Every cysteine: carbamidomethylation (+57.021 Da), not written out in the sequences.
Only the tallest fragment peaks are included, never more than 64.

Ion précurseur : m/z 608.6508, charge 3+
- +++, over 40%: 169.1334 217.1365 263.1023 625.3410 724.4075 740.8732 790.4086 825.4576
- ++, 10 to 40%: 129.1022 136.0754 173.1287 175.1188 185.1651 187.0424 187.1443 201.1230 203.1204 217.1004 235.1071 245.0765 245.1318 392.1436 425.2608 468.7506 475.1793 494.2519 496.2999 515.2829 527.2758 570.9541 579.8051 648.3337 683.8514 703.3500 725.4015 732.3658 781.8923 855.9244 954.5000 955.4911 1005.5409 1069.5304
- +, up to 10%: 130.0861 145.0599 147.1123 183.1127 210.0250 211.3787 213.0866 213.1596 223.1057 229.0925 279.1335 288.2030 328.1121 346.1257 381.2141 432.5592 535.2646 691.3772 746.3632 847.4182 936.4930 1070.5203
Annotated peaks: 175.1188 (y1+ +R), 703.3500 (y6+), 515.2829 (y9++ +AVR), 579.8051 (y10++ +E), 648.3337 (y11++ +H), 683.8514 (y12++ +A), 740.8732 (y13++ +N), 494.2519 (y13+++), 790.4086 (y14++ +V), 527.2758 (y14+++), 855.9244 (y15++ +M), 570.9541 (y15+++), 245.1318 (b2+ +IM), 732.3658 (y13-NH3++), 781.8923 (y14-NH3++), 847.4182 (y15-NH3++), 217.1365 (a2+)
Putative peptide: IMVNAHEAVRPTGICR
Certainty: low
Next best: IMVNAHEAVRPTGLCR, low

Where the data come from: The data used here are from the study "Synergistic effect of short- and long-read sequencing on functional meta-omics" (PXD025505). Sample details: organism: human gut metagenome; material: feces; clinical group: healthy; extract: protein fraction from sequential DNA/RNA/protein extraction, in-gel tryptic digest. Proteins were subjected to digestion with trypsin. Which instrument? Q Exactive HF.